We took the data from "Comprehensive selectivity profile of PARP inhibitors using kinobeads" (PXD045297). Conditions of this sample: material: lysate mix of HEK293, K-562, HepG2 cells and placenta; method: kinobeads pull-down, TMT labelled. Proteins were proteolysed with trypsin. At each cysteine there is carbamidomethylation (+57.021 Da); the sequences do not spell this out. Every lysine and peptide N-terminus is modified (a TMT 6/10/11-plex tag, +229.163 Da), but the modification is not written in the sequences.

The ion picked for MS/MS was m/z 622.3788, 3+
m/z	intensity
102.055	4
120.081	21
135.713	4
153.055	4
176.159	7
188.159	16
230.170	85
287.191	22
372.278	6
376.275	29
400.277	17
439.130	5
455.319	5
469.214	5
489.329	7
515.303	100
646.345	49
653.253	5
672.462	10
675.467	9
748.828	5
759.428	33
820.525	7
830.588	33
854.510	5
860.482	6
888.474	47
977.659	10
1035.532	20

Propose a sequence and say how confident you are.
GIDMIEFPKK (confident, 99%)

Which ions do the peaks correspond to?
y1: 376.275
y3: 830.588
y4: 977.659
y4²⁺: 489.329
b1: 287.191
b2: 400.277
b3: 515.303
b4: 646.345
b5: 759.428
b6: 888.474
b7: 1035.532
a2: 372.278
internal PK: 455.319
imm(E): 102.055
imm(F): 120.081
tag ion: 230.170

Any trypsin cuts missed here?
1 skipped, after K9.

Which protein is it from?
cGMP-dependent protein kinase 1 (PRKG1, Q13976), residues 573 to 582.

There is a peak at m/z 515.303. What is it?
The annotation at m/z 515.303 is b3, which stands for the first 3 residues (GID), charge 1+.

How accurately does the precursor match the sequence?
Theoretical m/z = 622.3773, thus error = +2.4 ppm.